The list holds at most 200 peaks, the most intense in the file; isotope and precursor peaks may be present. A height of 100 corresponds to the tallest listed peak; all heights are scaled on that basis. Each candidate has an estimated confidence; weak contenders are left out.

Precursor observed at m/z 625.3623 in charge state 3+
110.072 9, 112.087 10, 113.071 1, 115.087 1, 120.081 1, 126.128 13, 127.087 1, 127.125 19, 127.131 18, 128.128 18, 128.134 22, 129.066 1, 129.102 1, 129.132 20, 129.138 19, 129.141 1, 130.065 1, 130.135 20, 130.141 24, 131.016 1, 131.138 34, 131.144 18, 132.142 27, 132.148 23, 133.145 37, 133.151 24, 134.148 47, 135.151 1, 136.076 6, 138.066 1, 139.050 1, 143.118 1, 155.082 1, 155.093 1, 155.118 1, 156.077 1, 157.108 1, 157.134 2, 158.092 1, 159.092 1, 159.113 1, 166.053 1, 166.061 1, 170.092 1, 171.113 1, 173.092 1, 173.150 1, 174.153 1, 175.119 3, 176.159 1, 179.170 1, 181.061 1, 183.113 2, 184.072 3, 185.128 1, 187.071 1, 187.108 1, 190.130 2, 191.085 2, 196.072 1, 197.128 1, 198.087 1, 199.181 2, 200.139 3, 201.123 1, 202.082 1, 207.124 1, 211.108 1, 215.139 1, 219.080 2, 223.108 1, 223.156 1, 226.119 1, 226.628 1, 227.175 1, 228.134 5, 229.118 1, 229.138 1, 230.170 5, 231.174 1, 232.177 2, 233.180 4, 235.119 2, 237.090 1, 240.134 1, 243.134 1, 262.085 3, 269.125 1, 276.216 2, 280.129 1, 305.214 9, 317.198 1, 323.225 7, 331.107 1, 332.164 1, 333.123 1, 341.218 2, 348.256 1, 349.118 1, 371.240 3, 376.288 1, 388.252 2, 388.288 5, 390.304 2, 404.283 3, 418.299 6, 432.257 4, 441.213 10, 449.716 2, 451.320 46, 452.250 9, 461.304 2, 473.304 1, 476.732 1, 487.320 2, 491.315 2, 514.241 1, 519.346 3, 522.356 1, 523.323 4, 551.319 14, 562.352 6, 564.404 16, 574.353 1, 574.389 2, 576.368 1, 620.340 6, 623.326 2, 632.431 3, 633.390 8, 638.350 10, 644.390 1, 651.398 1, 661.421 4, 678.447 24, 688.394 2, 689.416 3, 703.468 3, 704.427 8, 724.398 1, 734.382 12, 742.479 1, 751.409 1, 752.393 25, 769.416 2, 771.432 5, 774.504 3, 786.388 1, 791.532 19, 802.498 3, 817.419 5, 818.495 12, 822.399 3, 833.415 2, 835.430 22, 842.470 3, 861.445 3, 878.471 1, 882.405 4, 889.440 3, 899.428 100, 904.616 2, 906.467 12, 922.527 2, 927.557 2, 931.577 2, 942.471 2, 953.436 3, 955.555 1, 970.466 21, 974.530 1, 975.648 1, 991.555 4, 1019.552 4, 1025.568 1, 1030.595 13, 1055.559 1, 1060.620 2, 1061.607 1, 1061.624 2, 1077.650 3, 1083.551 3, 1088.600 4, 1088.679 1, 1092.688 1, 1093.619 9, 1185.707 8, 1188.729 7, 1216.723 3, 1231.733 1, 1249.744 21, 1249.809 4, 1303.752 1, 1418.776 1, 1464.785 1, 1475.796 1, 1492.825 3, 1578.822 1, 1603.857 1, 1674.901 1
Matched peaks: 451.320 is y1, 564.404 is y2, 678.447 is y3, 791.532 is y4, 904.616 is y5, 975.648 is y6, 452.250 is b1, 551.319 is b2, 638.350 is b3, 752.393 is b4, 899.428 is b5, 970.466 is b6, 1083.551 is b7, 661.421 is y3-NH3, 774.504 is y4-NH3, 487.320 is b2-CH4SO, 574.353 is b3-CH4SO, 620.340 is b3-H2O, 688.394 is b4-CH4SO, 734.382 is b4-H2O, 835.430 is b5-CH4SO, 882.405 is b5-NH3, 906.467 is b6-CH4SO, 953.436 is b6-NH3, 1019.552 is b7-CH4SO, 523.323 is a2, 724.398 is a4, 942.471 is a6, 1055.559 is a7, 157.134 is internal AI-CO, 159.113 is internal VS-CO, 184.072 is internal SN-H2O, 185.128 is internal AI, 187.108 is internal VS, 191.085 is internal M(+15.99)A-CO, 199.181 is internal II-CO, 200.139 is internal IN-CO, 202.082 is internal SN, 219.080 is internal M(+15.99)A, 227.175 is internal II, 228.134 is internal IN, 262.085 is internal NM(+15.99), 331.107 is internal SNM(+15.99)-H2O, 332.164 is internal M(+15.99)AI, 333.123 is internal NM(+15.99)A, 341.218 is internal IIN, 349.118 is internal SNM(+15.99), 305.214 is intact tag, 126.128 is reporter ion, 127.125 is reporter ion, 127.131 is reporter ion, 128.128 is reporter ion, 128.134 is reporter ion, 129.132 is reporter ion, 129.138 is reporter ion, 129.141 is reporter ion, 130.135 is reporter ion, 130.141 is reporter ion, 131.138 is reporter ion, 131.144 is reporter ion, 132.142 is reporter ion, 132.148 is reporter ion, 133.145 is reporter ion, 133.151 is reporter ion, 134.148 is reporter ion, 135.151 is reporter ion, 229.138 is internal IN isotope
Proposed sequence: (+304.21)-M(+15.99)VSNM(+15.99)AIINIK(+304.21)
Certainty: 99%
Modified residues: a TMTpro tag on the N-terminus, oxidation on M1, oxidation on M5 and a TMTpro tag on K11; Chemical formula: C69[13C]14H146N16[15N]4O23S2; Calculated monoisotopic mass: 1873.0662 Da; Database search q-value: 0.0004; Taxon: Python bivittatus; Neutral mass: 1873.065 Da; Residues whose order the peaks leave open: none

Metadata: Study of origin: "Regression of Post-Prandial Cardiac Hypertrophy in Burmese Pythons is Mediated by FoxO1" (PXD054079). Source species: Python bivittatus. The sample: material: heart ventricle tissue; mixed: pooled feeding timepoints (TMT multiplex). The proteins were cleaved with trypsin. Run on Q Exactive HF-X. Charge deconvolution was applied to those fragments whose charge was readable.